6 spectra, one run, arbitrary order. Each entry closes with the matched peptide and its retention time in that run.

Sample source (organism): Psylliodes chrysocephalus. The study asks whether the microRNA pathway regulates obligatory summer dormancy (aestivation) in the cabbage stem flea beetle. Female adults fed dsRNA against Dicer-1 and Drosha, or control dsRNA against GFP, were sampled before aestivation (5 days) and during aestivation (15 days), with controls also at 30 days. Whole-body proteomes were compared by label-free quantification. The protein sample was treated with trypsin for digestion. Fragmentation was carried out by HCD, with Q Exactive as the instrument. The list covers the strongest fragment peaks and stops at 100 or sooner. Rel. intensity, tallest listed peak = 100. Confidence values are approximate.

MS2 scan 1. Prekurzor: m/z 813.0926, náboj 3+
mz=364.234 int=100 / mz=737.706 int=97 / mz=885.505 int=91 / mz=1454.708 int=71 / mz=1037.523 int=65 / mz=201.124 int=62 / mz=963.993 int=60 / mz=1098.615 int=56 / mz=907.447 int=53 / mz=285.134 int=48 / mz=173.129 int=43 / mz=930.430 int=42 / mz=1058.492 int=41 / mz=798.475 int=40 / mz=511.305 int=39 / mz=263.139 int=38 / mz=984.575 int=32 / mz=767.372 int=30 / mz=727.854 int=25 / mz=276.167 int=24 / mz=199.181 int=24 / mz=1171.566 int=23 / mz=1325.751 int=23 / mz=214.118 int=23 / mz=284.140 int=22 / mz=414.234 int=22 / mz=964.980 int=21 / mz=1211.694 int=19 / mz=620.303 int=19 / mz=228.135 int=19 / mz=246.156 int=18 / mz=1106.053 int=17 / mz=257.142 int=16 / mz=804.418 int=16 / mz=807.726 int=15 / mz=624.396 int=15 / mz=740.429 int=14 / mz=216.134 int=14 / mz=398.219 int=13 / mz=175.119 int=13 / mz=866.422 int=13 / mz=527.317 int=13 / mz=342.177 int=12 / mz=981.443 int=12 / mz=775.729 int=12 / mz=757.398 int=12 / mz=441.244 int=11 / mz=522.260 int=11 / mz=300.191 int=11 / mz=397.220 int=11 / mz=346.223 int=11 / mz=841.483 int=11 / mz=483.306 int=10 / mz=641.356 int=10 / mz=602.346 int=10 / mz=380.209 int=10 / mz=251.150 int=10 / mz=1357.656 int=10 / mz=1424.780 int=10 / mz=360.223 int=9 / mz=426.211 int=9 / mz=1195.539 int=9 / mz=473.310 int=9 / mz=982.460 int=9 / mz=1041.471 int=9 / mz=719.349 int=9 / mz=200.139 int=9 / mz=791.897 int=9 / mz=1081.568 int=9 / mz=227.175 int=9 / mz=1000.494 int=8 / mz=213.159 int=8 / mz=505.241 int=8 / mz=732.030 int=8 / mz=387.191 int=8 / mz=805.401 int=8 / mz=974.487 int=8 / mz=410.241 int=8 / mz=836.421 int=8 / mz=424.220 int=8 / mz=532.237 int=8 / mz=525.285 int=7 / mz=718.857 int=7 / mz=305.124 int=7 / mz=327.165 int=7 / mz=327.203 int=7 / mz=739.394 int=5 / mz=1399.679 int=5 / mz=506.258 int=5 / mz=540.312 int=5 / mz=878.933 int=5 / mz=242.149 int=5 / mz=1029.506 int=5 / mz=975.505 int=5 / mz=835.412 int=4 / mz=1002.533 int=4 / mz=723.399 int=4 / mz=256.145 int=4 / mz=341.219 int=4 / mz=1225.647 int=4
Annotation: 175.12 y1 +R | 276.17 y2 +T | 506.26 y4 +TE | 620.30 y5 +N | 767.37 y6 +F | 930.43 y7 +Y | 1058.49 y8 +Q | 1171.57 y9 +L | 1357.66 y10 +W | 1454.71 y11 +P | 727.85 y11++ | 791.90 y12++ +K | 835.41 y13++ +S | 878.93 y14++ +S | 907.45 y15++ +G | 963.99 y16++ +I | 1037.52 y17++ +F | 1106.05 y18++ +H | 737.71 y18+++ | 227.18 b2 +II | 364.23 b3 +H | 511.31 b4 +F | 624.40 b5 +I | 1081.57 b18++ | 1041.47 y8-NH3 | 718.86 y11-H2O++ | 719.35 y11-NH3++ | 346.22 b3-H2O | 199.18 a2 | 483.31 a4 | 398.22 int. IHF | 525.29 int. PWLQ
Hits:
#1 IIHFIGSSKPWLQYFNTETR (prob. 0.99)
Recorded at 56.9 min

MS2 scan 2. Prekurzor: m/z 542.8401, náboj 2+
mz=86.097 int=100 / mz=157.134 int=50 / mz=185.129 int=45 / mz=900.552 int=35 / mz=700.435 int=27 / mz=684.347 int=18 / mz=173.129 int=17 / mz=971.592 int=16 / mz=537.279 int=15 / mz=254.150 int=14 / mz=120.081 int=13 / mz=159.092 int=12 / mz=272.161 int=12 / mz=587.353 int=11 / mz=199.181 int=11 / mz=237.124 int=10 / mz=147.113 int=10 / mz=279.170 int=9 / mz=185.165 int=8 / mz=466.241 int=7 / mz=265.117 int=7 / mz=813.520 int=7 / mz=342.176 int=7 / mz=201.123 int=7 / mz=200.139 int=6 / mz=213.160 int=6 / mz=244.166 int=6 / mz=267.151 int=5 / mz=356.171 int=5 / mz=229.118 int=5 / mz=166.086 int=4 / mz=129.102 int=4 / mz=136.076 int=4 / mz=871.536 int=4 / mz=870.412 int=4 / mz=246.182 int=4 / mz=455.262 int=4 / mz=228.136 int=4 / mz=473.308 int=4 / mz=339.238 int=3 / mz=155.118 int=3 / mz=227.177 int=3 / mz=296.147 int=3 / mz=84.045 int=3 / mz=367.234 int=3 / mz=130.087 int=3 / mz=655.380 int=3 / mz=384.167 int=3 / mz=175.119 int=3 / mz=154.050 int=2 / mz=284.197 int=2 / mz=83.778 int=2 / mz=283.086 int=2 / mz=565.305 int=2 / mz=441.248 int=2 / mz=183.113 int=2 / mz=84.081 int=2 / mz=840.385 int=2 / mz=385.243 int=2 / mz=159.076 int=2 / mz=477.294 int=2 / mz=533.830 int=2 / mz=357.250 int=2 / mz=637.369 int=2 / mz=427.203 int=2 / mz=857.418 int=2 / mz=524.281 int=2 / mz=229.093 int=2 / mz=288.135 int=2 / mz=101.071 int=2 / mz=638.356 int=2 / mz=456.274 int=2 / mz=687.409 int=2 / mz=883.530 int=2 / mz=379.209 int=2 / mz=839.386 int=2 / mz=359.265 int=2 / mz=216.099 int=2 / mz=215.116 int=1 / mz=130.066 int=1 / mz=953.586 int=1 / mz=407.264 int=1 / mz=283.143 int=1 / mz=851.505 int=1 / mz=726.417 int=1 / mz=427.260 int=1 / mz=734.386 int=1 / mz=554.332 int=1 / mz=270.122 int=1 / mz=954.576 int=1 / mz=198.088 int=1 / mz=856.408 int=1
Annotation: 147.11 y1 +K | 246.18 y2 +V | 359.27 y3 +L | 473.31 y4 +N | 587.35 y5 +N | 700.44 y6 +L | 813.52 y7 +I | 407.26 y7++ | 900.55 y8 +S | 971.59 y9 +A | 185.13 b2 +IA | 272.16 b3 +S | 385.24 b4 +I | 726.42 b7 +LNN | 129.10 y1-H2O | 130.09 y1-NH3 | 883.53 y8-NH3 | 953.59 y9-H2O | 477.29 y9-H2O++ | 254.15 b3-H2O | 367.23 b4-H2O | 157.13 a2 | 244.17 a3 | 357.25 a4 | 533.83 parent-H2O++ | 159.08 int. AS | 173.13 int. SI-CO | 183.11 int. SI-H2O | 185.17 int. LV-CO | 199.18 int. IL-CO | 200.14 int. LN-CO | 201.12 int. SI | 213.16 int. LV | 227.18 int. IL | 228.14 int. LN | 229.09 int. NN | 342.18 int. LNN | 441.25 int. NNLV | 455.26 int. ILNN | 84.08 imm. K-NH3 | 86.10 imm. L/I
Hits:
#1 IASILNNLVK (prob. 0.99)
Apparently also in the isolation window: GGTWFASFGR (2+, m/z 543.26): 175.12 y1 | 216.10 b3 | 379.21 y3 | 466.24 y4 | 537.28 y5 | 684.35 y6
Recorded at 49.5 min

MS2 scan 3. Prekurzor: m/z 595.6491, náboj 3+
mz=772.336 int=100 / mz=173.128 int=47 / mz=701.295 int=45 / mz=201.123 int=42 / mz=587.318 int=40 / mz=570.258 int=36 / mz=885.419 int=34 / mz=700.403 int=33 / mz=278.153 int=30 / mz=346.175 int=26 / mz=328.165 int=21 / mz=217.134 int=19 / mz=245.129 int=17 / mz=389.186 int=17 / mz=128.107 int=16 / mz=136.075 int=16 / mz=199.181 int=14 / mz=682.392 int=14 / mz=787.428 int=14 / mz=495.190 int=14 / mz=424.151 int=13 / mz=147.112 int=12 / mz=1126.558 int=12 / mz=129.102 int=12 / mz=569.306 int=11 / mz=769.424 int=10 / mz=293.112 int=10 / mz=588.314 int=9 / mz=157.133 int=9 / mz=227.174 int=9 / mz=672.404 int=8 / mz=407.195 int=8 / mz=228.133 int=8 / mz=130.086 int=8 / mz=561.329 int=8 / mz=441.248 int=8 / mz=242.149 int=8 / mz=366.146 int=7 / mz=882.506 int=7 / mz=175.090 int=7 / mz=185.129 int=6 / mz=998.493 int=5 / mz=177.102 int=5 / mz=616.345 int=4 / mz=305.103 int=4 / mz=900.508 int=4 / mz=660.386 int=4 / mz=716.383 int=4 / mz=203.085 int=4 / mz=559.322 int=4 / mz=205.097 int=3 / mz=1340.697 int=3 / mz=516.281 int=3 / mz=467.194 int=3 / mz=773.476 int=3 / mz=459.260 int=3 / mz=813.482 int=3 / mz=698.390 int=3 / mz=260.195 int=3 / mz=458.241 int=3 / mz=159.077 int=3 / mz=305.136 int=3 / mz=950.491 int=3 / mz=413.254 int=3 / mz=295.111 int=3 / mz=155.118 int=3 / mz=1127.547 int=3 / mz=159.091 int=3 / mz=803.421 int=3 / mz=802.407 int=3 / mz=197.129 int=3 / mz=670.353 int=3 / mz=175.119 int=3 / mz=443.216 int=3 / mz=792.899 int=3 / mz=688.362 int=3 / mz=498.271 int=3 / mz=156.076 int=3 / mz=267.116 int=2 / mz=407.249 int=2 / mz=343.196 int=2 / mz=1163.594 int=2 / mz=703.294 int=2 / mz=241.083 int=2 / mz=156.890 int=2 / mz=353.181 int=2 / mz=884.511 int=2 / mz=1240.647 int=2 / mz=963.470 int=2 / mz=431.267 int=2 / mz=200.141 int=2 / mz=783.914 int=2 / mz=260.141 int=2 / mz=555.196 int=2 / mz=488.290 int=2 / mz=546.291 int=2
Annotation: 147.11 y1 +K | 278.15 y2 +M | 407.20 y3 +E | 570.26 y4 +Y | 701.30 y5 +M | 772.34 y6 +A | 885.42 y7 +I | 443.22 y7++ | 998.49 y8 +L | 1126.56 y10 +GA | 1340.70 y12 +TL | 792.90 y14++ +PF | 201.12 b2 +VT | 546.29 b5 +PFT | 787.43 b8 +LGA | 900.51 b9 +L | 129.10 y1-H2O | 130.09 y1-NH3 | 260.14 y2-H2O | 389.19 y3-H2O | 783.91 y14-H2O++ | 698.39 b7-H2O | 769.42 b8-H2O | 882.51 b9-H2O | 173.13 a2 | 157.13 int. AL-CO | 175.09 int. AM-CO | 185.13 int. AL | 199.18 int. LI-CO | 203.09 int. AM | 217.13 int. PF-CO | 227.17 int. LI | 242.15 int. LGA | 245.13 int. PF | 267.12 int. MY-CO | 293.11 int. YE | 295.11 int. MY | 328.17 int. TPF-H2O | 343.20 int. TLGA | 346.18 int. TPF | 366.15 int. AMY | 424.15 int. MYE | 459.26 int. PFTL | 495.19 int. AMYE | 516.28 int. PFTLG | 555.20 int. MYEM | 587.32 int. PFTLGA | 136.08 imm. Y
Hits:
#1 VTPFTLGALIAMYEMK (prob. 0.99)
Recorded at 85.8 min

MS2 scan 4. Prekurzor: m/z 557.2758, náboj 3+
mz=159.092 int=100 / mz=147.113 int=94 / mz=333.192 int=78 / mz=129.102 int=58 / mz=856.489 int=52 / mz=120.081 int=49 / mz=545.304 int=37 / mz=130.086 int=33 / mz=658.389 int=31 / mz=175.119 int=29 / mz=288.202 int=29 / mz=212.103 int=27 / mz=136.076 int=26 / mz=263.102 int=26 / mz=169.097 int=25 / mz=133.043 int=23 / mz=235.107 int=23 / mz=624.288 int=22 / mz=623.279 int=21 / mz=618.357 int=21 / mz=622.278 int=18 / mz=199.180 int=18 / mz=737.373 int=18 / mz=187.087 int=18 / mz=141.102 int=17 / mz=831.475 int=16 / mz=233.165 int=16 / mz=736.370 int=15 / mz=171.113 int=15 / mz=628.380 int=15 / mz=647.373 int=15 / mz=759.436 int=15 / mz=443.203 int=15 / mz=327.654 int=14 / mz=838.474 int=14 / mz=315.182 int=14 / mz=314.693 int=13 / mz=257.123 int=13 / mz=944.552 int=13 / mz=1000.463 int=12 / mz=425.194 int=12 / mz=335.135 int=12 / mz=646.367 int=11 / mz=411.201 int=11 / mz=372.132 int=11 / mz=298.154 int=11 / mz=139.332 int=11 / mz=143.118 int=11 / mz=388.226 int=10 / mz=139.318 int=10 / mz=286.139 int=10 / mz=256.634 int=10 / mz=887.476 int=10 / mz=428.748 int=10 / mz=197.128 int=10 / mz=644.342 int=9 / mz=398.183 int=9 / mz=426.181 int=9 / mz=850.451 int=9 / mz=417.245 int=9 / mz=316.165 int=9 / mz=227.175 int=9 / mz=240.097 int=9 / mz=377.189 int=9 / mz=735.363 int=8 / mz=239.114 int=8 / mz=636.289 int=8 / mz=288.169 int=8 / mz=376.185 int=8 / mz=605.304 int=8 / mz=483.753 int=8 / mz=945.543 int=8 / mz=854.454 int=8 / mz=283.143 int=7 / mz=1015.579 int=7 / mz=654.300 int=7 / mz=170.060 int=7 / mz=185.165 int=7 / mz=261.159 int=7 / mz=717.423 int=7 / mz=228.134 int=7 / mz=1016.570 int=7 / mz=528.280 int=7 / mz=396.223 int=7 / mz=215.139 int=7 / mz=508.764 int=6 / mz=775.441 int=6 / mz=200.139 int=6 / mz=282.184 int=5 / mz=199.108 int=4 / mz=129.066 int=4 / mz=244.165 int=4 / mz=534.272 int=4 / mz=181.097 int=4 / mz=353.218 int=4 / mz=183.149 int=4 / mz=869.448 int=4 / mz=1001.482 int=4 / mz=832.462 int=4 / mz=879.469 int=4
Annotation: 175.12 y1 +R | 288.20 y2 +I | 417.25 y3 +E | 545.30 y4 +Q | 658.39 y5 +I | 759.44 y6 +T | 856.49 y7 +P | 428.75 y7++ | 508.76 y8++ +C[Carbamidomethyl] | 257.12 b2 +QQ | 443.20 b3 +W | 654.30 b5 +PN | 528.28 y4-NH3 | 838.47 y7-H2O | 605.30 y10-H2O++ | 239.11 b2-H2O | 240.10 b2-NH3 | 425.19 b3-H2O | 426.18 b3-NH3 | 636.29 b5-H2O | 372.13 int. PNC[Carbamidomethyl] | 398.18 int. WPN | 133.04 imm. C(cam) | 159.09 imm. W
Hits:
#1 QQWPNC[Carbamidomethyl]PTIQEIR (prob. 0.99)
Recorded at 41.5 min

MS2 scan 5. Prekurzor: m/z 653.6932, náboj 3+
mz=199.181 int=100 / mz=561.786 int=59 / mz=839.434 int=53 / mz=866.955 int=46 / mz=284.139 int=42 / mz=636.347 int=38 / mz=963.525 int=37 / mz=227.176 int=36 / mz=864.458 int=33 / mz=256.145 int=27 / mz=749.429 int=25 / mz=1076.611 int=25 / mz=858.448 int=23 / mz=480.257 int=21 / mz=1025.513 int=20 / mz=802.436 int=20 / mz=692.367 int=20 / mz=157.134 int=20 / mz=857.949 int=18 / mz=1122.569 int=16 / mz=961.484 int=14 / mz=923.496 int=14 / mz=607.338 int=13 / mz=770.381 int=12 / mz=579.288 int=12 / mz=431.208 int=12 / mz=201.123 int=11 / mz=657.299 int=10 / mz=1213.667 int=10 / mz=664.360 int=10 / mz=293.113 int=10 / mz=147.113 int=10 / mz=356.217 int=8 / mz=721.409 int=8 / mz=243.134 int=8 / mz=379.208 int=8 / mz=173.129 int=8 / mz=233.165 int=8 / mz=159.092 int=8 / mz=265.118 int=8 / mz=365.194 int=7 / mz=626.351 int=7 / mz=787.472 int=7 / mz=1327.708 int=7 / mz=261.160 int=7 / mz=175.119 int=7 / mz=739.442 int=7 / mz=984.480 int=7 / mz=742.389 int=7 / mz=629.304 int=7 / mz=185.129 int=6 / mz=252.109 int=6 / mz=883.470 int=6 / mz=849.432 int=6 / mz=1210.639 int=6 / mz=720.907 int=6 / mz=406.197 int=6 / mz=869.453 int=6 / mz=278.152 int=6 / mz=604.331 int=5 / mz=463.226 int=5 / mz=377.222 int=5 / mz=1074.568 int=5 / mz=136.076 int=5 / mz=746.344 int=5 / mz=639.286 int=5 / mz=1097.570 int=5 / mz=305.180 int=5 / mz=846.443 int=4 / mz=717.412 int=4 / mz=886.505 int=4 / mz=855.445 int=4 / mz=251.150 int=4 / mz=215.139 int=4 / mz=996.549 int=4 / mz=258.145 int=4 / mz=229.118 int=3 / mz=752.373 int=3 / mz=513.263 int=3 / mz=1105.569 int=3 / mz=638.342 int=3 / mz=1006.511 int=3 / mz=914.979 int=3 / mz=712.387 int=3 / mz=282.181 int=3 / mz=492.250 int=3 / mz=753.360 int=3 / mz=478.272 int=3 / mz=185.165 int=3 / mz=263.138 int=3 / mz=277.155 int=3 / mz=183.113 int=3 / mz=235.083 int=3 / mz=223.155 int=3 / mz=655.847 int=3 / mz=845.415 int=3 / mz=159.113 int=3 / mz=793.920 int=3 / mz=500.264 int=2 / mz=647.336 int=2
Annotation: 175.12 y1 +R | 379.21 y3 +GF | 480.26 y4 +T | 636.35 y6 +GV | 749.43 y7 +L | 864.46 y8 +D | 963.53 y9 +V | 1076.61 y10 +L | 1213.67 y11 +H | 607.34 y11++ | 1327.71 y12 +N | 664.36 y12++ | 720.91 y13++ +L | 802.44 y14++ +Y | 866.96 y15++ +E | 923.50 y16++ +I | 227.18 b2 +II | 356.22 b3 +E | 883.47 b7 | 996.55 b8 +L | 1210.64 b10 +VD | 463.23 y4-NH3 | 846.44 y8-H2O | 655.85 y12-NH3++ | 712.39 y13-NH3++ | 793.92 y14-NH3++ | 857.95 y15-H2O++ | 858.45 y15-NH3++ | 914.98 y16-NH3++ | 199.18 a2 | 173.13 int. VT-CO | 183.11 int. VT-H2O | 201.12 int. VT | 215.14 int. IE-CO | 223.16 int. HL-CO | 229.12 int. DL | 243.13 int. IE | 251.15 int. HL | 252.11 int. NH | 258.15 int. GVT | 265.12 int. EY-CO | 277.16 int. YL | 293.11 int. EY | 365.19 int. LNH | 406.20 int. IEY | 136.08 imm. Y | 721.41 y13++ isotope
Hits:
#1 IIEYLNHLVDLGVTGFR (prob. 0.99)
Recorded at 75.6 min

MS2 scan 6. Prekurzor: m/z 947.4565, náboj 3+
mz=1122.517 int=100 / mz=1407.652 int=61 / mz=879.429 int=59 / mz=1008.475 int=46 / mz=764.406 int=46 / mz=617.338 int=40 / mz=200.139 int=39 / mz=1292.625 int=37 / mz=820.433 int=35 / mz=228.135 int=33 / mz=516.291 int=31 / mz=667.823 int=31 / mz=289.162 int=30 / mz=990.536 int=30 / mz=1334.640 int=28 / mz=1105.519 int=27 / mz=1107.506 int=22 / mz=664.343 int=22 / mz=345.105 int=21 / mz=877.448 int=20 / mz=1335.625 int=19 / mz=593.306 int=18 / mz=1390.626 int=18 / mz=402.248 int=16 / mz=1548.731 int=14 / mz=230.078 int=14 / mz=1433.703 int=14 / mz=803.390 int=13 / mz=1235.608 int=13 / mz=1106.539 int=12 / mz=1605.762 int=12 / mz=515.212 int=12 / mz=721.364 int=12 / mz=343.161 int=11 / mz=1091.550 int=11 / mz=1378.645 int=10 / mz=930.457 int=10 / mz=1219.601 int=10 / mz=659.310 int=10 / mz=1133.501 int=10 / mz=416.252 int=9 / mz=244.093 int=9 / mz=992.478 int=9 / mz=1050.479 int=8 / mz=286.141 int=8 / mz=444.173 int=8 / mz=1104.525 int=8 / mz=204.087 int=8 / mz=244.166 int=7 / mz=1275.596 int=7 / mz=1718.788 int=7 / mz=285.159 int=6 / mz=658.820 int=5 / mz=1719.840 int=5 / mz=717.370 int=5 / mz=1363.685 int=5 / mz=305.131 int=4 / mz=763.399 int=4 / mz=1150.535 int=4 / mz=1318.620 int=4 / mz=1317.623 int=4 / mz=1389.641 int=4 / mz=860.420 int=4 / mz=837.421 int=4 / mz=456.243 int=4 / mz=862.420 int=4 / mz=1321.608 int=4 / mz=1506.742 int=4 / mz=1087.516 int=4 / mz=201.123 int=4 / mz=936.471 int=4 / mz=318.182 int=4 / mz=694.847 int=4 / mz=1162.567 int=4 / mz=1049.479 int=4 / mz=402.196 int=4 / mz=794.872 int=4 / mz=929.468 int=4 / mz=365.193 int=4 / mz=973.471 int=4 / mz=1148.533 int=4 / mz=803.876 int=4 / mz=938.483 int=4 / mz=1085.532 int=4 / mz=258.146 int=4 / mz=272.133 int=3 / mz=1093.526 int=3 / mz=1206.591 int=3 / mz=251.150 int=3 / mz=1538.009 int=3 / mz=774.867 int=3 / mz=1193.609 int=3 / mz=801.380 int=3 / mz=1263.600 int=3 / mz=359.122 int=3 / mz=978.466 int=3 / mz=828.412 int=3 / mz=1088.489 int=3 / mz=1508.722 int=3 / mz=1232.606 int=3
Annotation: 289.16 y2 +NR | 402.25 y3 +L | 516.29 y4 +N | 617.34 y5 +T | 764.41 y6 +F | 879.43 y7 +D | 1008.48 y8 +E | 1122.52 y9 +N | 1235.61 y10 +L | 1292.63 y11 +G | 1407.65 y12 +D | 228.14 b2 +NL | 343.16 b3 +D | 456.24 b4 +L | 593.31 b5 +H | 664.34 b6 +A | 721.36 b7 +G | 820.43 b8 +V | 877.45 b9 +G | 990.54 b10 +I | 1219.60 b12 +DN | 1334.64 b13 +D | 667.82 b13++ | 1433.70 b14 +V | 1548.73 b15 +D | 774.87 b15++ | 1605.76 b16 +G | 803.39 b16++ | 272.13 y2-NH3 | 1275.60 y11-NH3 | 1389.64 y12-H2O | 1390.63 y12-NH3 | 860.42 b9-NH3 | 1317.62 b13-NH3 | 658.82 b13-H2O++ | 659.31 b13-NH3++ | 794.87 b16-NH3++ | 200.14 a2 | 230.08 int. DN | 244.09 int. NE | 251.15 int. LH | 285.16 int. GLN | 286.14 int. GID | 345.11 int. DND | 359.12 int. NED | 365.19 int. HAGV | 444.17 int. DNDV | 1318.62 b13-NH3 isotope
Hits:
#1 NLDLHAGVGIDNDVDGLNEDFTNLNR (prob. 0.99)
Recorded at 66.2 min